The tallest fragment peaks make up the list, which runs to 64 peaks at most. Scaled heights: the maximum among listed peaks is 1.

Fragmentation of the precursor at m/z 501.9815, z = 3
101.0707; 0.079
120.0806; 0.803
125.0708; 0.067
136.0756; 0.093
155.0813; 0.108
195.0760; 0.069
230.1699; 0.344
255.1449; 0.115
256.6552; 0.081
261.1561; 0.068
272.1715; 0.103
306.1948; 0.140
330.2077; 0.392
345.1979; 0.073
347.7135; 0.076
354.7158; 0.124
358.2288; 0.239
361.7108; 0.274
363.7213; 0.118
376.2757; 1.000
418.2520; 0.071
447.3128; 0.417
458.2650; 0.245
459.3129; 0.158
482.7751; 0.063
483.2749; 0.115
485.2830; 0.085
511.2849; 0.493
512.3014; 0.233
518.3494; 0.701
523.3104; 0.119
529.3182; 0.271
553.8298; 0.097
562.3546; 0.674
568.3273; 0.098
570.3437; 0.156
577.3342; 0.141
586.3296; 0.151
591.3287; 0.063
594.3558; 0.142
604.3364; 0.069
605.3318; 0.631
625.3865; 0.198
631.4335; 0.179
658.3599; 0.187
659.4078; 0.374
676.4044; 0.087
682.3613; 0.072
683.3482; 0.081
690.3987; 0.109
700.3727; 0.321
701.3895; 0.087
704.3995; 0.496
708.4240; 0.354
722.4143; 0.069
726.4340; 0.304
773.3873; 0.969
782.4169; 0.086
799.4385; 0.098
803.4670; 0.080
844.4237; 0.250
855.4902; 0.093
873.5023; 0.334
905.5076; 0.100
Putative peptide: [TMT6plex]-QPGITFIAAK[TMT6plex] (99%)
Calculated monoisotopic mass: 1502.9226 Da
Precursor error: +0.0 ppm
Precursor neutral mass: 1502.923 Da
Stretches of unproven order: P2-G3
Ion assignments:
ion	m/z
y1	376.2757
immonium F	120.0806
y3	518.3494
y2	447.3128
b5-H2O	708.4240
tag ion	230.1699
b6	873.5023
b5	726.4340
b1	358.2288
b3	512.3014
b4	625.3865
y4	631.4335
b6-H2O	855.4902
immonium Q	101.0707

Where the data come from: Organism of origin: Felis catus. Recorded for this sample: material: kidney medulla. The proteins had been digested by trypsin. Analysis was carried out on Orbitrap Fusion Lumos.